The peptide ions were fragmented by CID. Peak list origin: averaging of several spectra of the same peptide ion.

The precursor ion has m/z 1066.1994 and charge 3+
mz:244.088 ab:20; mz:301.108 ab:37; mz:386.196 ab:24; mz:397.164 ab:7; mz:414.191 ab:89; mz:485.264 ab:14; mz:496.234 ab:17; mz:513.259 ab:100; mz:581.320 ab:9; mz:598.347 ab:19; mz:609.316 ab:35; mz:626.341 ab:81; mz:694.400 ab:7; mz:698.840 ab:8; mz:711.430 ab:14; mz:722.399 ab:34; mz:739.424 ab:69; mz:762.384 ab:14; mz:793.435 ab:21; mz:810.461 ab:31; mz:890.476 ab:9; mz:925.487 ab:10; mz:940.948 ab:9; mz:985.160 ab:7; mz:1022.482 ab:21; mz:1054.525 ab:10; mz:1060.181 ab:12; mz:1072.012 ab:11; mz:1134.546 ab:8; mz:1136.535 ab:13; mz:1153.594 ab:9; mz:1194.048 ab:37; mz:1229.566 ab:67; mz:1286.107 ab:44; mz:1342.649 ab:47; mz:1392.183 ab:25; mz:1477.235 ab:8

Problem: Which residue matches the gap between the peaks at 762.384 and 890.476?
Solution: The observed gap, 128.092, agrees with the residue mass of lysine (K), 128.095.

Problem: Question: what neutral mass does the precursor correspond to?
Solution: 3195.576 Da, which is the difference m/z − 1.00728 multiplied by 3.

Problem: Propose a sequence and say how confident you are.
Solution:
  NEGLVLLADEVYQENIYVEDKPFHSFK | very high

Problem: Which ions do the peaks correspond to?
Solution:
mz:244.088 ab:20 b2; mz:301.108 ab:37 b3; mz:386.196 ab:24 a4; mz:397.164 ab:7 b4-NH3; mz:414.191 ab:89 b4; mz:485.264 ab:14 a5; mz:496.234 ab:17 b5-NH3; mz:513.259 ab:100 b5; mz:581.320 ab:9 ?; mz:598.347 ab:19 a6; mz:609.316 ab:35 b6-NH3; mz:626.341 ab:81 b6; mz:694.400 ab:7 ?; mz:698.840 ab:8 y11(2+); mz:711.430 ab:14 a7; mz:722.399 ab:34 b7-NH3; mz:739.424 ab:69 b7; mz:762.384 ab:14 y6; mz:793.435 ab:21 b8-NH3; mz:810.461 ab:31 b8; mz:890.476 ab:9 y7; mz:925.487 ab:10 b9; mz:940.948 ab:9 y15(2+); mz:985.160 ab:7 y25(3+); mz:1022.482 ab:21 y16(2+); mz:1054.525 ab:10 b10; mz:1060.181 ab:12 p-H2O(3+); mz:1072.012 ab:11 y17(2+); mz:1134.546 ab:8 y9; mz:1136.535 ab:13 y18(2+); mz:1153.594 ab:9 b11; mz:1194.048 ab:37 y19(2+); mz:1229.566 ab:67 y20(2+); mz:1286.107 ab:44 y21(2+); mz:1342.649 ab:47 y22(2+); mz:1392.183 ab:25 y23(2+); mz:1477.235 ab:8 y25(2+)